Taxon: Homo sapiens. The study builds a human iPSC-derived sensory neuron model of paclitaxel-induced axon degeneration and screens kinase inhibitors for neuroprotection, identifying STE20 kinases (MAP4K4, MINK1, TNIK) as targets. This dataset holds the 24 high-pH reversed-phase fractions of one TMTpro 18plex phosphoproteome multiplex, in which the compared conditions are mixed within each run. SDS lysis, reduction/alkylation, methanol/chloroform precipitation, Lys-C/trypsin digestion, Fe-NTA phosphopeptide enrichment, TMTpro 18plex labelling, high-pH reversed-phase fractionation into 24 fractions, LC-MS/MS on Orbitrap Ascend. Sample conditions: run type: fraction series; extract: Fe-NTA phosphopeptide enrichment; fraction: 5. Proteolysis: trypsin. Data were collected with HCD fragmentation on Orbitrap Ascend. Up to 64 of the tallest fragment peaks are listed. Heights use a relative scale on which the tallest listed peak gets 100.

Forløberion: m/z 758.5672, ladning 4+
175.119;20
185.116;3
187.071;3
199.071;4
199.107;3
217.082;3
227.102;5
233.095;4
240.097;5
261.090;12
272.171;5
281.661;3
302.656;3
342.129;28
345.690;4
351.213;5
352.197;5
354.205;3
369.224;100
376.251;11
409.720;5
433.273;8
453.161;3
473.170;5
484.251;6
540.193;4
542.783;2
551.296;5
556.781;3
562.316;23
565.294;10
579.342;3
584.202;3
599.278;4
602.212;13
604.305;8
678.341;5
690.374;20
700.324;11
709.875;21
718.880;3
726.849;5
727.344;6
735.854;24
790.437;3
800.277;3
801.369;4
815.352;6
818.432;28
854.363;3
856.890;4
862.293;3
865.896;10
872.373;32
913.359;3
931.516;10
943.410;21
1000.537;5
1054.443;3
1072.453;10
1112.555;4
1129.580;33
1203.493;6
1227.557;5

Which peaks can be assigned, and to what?
175.119 (y1 +R), 272.171 (y2 +P), 369.224 (y3 +P), 185.116 (y3++), 484.251 (y4 +D), 599.278 (y5 +D), 700.324 (y6 +T), 815.352 (y7 +D), 872.373 (y8 +G), 943.410 (y9 +A), 1072.453 (y10 +E), 1203.493 (y11 +M), 376.251 (b1 +[TMTpro]-A), 433.273 (b2 +G), 562.316 (b3 +E), 690.374 (b4 +Q), 818.432 (b5 +Q), 931.516 (b6 +L), 1227.557 (b8 +S[Phospho]E), 351.213 (y3-H2O), 352.197 (y3-NH3), 854.363 (y8-H2O), 1054.443 (y10-H2O), 1000.537 (b7-H3PO4), 1129.580 (b8-H3PO4), 790.437 (a5), 187.071 (int(GE)), 199.071 (int(DT-H2O)), 199.107 (int(EP-CO)), 217.082 (int(DT)), 227.102 (int(EP)), 233.095 (int(ME-CO)), 261.090 (int(ME)), 342.129 (int(PED)), 473.170 (int(PEDM)), 602.212 (int(PEDME))

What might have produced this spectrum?
[TMTpro]-AGEQQLS[Phospho]EPEDMEMEAGDTDDPPR, probability 0.99

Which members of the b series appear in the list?
b1, b2, b3, b4, b5, b6 and b8.